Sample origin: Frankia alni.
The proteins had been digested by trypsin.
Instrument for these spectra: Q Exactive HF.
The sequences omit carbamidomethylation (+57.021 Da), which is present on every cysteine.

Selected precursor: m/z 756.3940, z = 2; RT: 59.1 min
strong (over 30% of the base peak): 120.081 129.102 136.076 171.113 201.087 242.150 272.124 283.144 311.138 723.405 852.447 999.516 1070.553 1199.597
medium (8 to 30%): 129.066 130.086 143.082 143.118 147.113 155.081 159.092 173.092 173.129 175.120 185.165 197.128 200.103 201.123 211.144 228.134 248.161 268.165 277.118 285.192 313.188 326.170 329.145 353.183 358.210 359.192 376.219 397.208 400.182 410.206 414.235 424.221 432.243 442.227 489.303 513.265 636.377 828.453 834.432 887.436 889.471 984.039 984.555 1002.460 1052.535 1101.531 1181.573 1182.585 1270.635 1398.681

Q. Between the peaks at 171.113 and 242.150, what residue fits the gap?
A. The peaks are 71.037 apart, matching alanine (A) with residue mass 71.037.

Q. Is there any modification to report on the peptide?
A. No.

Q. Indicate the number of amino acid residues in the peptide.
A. 14 residues.

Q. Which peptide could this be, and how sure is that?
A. LGAAEAFESFLQTK
ID confidence: 99%

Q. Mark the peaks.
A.
| m/z | ion |
|---|---|
| 120.081 | F immonium |
| 129.066 | internal GA |
| 129.102 | y1-H2O |
| 130.086 | y1-NH3 |
| 143.082 | internal AA |
| 143.118 | a2 |
| 147.113 | y1 |
| 171.113 | b2 |
| 173.092 | internal AE-CO |
| 200.103 | internal GAA |
| 201.087 | internal AE |
| 242.150 | b3 |
| 248.161 | y2 |
| 272.124 | internal AAE |
| 277.118 | internal FE |
| 285.192 | a4 |
| 313.188 | b4 |
| 329.145 | internal GAAE |
| 358.210 | y3-H2O |
| 359.192 | y3-NH3 |
| 376.219 | y3 |
| 414.235 | a5 |
| 424.221 | b5-H2O |
| 442.227 | b5 |
| 489.303 | y4 |
| 513.265 | b6 |
| 636.377 | y5 |
| 723.405 | y6 |
| 834.432 | y7-H2O |
| 852.447 | y7 |
| 999.516 | y8 |
| 1052.535 | y9-H2O |
| 1070.553 | y9 |
| 1199.597 | y10 |
| 1270.635 | y11 |
| 1398.681 | y13 |

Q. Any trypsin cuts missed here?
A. The peptide contains none.

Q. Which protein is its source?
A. 2-oxoglutarate dehydrogenase, E1 component (SucA) (sucA, Q0RD67), residues 549 to 562.

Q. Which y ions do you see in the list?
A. y1, y2, y3, y4, y5, y6, y7, y8, y9, y10, y11 and y13.